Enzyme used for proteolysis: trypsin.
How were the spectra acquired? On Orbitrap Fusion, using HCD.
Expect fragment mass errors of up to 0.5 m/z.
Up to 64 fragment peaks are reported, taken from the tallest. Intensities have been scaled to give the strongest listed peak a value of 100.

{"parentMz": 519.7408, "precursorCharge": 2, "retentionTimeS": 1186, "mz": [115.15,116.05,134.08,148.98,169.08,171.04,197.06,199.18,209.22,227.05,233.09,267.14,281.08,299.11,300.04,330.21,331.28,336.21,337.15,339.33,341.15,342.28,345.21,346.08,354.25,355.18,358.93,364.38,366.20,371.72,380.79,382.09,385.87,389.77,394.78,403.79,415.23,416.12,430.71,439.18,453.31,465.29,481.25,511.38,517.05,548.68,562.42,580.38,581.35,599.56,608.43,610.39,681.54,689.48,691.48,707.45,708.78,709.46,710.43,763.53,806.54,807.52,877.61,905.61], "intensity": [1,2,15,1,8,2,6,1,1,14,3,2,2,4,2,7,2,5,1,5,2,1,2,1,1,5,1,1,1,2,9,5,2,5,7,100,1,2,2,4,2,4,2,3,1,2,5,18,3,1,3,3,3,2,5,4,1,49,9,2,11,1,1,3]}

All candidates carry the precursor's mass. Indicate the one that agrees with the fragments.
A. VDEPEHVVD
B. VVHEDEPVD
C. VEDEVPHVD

B, peptide VVHEDEPVD.

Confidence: 99%
Interpreted peaks: 134.08 y1, 233.09 y2, 330.21 y3, 336.21 b3, 403.79 b7++, 465.29 b4, 562.42 b5-H2O, 580.38 b5, 581.35 b5 iso1, 691.48 b6-H2O, 709.46 b6, 710.43 b6 iso1, 806.54 b7, 807.52 b7 iso1, 905.61 b8